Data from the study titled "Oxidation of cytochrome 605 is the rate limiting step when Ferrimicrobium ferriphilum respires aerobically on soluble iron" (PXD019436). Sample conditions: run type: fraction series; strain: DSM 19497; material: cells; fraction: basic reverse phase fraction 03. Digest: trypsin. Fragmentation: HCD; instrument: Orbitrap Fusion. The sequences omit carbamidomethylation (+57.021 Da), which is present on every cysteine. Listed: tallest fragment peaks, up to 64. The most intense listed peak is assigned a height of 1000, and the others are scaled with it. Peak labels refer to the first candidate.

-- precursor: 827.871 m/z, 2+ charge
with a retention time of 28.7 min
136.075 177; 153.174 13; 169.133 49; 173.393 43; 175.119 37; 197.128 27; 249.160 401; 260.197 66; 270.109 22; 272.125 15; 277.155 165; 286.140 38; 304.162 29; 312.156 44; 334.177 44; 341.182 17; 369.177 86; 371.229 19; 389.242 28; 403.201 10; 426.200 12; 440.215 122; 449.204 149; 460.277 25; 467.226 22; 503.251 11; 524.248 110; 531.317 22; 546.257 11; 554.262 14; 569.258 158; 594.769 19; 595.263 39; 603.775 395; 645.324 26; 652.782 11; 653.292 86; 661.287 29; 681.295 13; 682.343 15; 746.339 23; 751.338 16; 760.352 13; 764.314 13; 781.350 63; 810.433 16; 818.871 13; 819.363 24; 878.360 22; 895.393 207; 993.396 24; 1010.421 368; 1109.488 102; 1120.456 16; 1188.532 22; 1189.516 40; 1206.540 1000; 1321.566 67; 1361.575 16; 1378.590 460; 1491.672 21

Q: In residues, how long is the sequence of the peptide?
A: Residue count: 14.

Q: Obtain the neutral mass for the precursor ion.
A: 1653.727 Da. Working: subtract the proton mass 1.00728 from the m/z, then multiply by 2.

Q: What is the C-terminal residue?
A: R (arginine).

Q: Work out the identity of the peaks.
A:
175.119	y1
304.162	y2
467.226	y3
524.248	y4
653.292	y5
781.350	y6
895.393	y7
1010.421	y8
1109.488	y9
1206.540	y10
603.775	y10++
1321.566	y11
661.287	y11++
1378.590	y12
1491.672	y13
746.339	y13++
277.155	b2
334.177	b3
449.204	b4
546.257	b5
645.324	b6
760.352	b7
878.360	y7-NH3
993.396	y8-NH3
1189.516	y10-NH3
594.769	y10-H2O++
595.263	y10-NH3++
1361.575	y12-NH3
249.160	a2
818.871	parent-H2O++
819.363	parent-NH3++
169.133	int PV-CO
197.128	int PV
270.109	int GDP
286.140	int LGD
312.156	int DPV
369.177	int GDPV
426.200	int PVDN
554.262	int PVDNQ
136.075	immonium Y

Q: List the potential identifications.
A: YLGDPVDNQEGYER 99%

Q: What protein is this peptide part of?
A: Prolyl tripeptidyl peptidase (ptpA2, A0A0D8FVB9), residues 599 to 612.

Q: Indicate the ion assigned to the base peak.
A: The ion y10 accounts for m/z 1206.540: the last 10 residues (PVDNQEGYER), charge 1+.

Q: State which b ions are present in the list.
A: b2, b3, b4, b5, b6 and b7.